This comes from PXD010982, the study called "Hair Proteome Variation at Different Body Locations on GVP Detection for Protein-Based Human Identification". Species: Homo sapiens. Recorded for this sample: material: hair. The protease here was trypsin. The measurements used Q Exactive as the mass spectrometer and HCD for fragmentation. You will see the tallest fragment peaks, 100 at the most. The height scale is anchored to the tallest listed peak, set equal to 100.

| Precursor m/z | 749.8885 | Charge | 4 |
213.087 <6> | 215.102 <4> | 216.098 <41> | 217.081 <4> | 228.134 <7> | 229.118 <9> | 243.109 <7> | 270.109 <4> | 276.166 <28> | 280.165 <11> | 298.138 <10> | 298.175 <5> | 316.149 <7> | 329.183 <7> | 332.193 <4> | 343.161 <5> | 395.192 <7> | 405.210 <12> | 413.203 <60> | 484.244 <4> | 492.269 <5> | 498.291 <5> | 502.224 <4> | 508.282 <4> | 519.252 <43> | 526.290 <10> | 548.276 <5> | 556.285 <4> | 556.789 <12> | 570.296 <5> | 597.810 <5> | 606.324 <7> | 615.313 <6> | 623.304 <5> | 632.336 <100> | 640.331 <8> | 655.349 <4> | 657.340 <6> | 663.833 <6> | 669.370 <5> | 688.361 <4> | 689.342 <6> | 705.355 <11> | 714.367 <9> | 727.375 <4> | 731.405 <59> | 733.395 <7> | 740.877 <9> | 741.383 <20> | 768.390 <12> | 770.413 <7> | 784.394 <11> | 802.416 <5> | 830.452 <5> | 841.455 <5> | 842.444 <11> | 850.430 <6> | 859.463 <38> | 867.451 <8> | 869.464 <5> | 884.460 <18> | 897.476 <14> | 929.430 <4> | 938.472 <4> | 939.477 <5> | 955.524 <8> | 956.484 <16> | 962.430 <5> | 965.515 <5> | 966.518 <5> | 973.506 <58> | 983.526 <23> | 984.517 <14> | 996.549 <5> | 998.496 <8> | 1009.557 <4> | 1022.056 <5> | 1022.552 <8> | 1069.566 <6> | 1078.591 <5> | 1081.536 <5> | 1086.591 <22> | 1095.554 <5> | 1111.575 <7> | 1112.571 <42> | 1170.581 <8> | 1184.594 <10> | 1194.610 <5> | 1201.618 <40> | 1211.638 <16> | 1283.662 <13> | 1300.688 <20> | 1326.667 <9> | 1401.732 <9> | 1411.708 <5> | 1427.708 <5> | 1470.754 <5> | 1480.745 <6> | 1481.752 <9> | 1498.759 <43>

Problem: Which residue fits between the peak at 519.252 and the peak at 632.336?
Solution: For a gap of 113.084, the match is leucine or isoleucine (L/I), with residue mass 113.084.

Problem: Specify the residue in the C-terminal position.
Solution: It is arginine (R).

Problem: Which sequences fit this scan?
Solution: {"SQLGDRLNVEVDTAPTVDLNQVLNETR": "99%"}

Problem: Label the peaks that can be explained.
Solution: int. VD at 215.102 | b_2 at 216.098 | int. DT at 217.081 | int. LN at 228.134 | int. VE at 229.118 | int. NQ at 243.109 | y_2 at 276.166 | int. PTV-H2O at 280.165 | int. VDT-H2O at 298.138 | int. PTV at 298.175 | int. VDT at 316.149 | b_3 at 329.183 | int. NVE at 343.161 | y_3 at 405.210 | int. PTVD at 413.203 | b_9 2+ at 492.269 | y_4-NH3 at 502.224 | y_4 at 519.252 | int. PTVDL at 526.290 | b_10-NH3 2+ at 548.276 | b_10 2+ at 556.789 | b_11-NH3 2+ at 597.810 | b_11 2+ at 606.324 | y_5-NH3 at 615.313 | y_5 at 632.336 | int. PTVDLN at 640.331 | b_12 2+ at 663.833 | b_13-H2O 2+ at 705.355 | y_6 at 731.405 | b_14-H2O 2+ at 740.877 | y_13-NH3 2+ at 741.383 | b_7 at 770.413 | y_7-H2O at 841.455 | y_7-NH3 at 842.444 | y_7 at 859.463 | b_8 at 884.460 | y_8-NH3 at 956.484 | b_9-H2O at 965.515 | b_9-H2O 13C at 966.518 | y_8 at 973.506 | b_9 at 983.526 | y_18-H2O 2+ at 998.496 | y_9-NH3 at 1069.566 | y_9 at 1086.591 | b_10 at 1112.571 | y_10-NH3 at 1184.594 | b_11-NH3 at 1194.610 | y_10 at 1201.618 | b_11 at 1211.638 | y_11-NH3 at 1283.662 | y_11 at 1300.688 | b_12 at 1326.667 | y_12 at 1401.732 | b_26 2+ at 1411.708 | b_13 at 1427.708 | a_14 at 1470.754 | b_14-H2O at 1480.745 | b_14-H2O 13C at 1481.752 | b_14 at 1498.759

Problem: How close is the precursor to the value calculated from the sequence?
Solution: The theoretical m/z is 749.8875, which gives an error of +1.3 ppm.